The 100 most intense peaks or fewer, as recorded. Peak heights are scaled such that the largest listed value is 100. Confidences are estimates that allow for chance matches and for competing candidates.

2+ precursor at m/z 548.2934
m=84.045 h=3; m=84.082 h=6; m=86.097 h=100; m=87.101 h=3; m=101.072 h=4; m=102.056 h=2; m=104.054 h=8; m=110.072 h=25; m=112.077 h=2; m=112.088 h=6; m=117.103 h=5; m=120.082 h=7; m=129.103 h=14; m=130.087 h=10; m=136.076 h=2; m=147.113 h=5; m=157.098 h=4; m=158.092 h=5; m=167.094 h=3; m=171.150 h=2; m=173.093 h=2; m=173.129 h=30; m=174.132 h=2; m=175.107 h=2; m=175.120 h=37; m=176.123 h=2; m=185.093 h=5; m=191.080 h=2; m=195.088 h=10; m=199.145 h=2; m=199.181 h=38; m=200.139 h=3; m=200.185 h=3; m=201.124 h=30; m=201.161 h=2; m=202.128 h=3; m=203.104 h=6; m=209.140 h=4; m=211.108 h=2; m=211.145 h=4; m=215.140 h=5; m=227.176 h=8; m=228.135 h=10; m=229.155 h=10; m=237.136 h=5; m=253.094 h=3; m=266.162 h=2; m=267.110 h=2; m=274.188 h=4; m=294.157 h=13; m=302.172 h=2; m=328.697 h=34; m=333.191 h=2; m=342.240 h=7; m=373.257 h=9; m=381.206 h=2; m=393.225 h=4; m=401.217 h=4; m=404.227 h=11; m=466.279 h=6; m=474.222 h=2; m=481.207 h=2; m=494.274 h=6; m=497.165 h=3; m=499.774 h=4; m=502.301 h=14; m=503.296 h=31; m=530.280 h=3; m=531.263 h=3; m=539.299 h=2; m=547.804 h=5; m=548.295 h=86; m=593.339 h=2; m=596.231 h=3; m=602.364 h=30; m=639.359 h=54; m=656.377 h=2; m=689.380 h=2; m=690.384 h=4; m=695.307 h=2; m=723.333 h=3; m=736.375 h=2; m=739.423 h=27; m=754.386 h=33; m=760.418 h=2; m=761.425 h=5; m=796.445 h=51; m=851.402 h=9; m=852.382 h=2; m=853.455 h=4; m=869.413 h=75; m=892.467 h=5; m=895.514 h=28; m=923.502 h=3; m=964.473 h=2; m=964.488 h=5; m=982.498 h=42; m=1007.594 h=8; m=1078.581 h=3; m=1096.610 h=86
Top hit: LLDDHEVVR (confidence 0.50); or ILDDHEVVR (confidence 0.50)
Peaks accounted for (best match): immonium E-18 (84.045) | immonium L/I (86.097) | immonium L/I iso1 (87.101) | immonium E (102.056) | immonium H (110.072) | immonium R-17 (112.088) | y1-17 (158.092) | internal VV-28 (171.150) | y1 (175.120) | y1 iso1 (176.123) | internal VV (199.145) | a2 (199.181) | a2 iso1 (200.185) | b2 (227.176) | internal DH (253.094) | internal HE (267.110) | y2 (274.188) | y3 (373.257) | internal LDDH (481.207) | internal DDHE (497.165) | y4 (502.301) | precursor^2 (548.295) | y5 (639.359) | b6 (723.333) | y6-18 (736.375) | y6 (754.386) | y7-18 (851.402) | y7-17 (852.382) | y7 (869.413) | y8-18 (964.488) | y8 (982.498)

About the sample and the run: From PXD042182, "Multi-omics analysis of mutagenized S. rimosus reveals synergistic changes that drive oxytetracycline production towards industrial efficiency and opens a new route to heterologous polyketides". The material is from Streptomyces rimosus subsp. rimosus. Conditions of this sample: material: cells. Digestion was done with trypsin. The mass spectrometer used for acquisition was Q Exactive HF. Note that fragments of known charge are reported as if singly charged.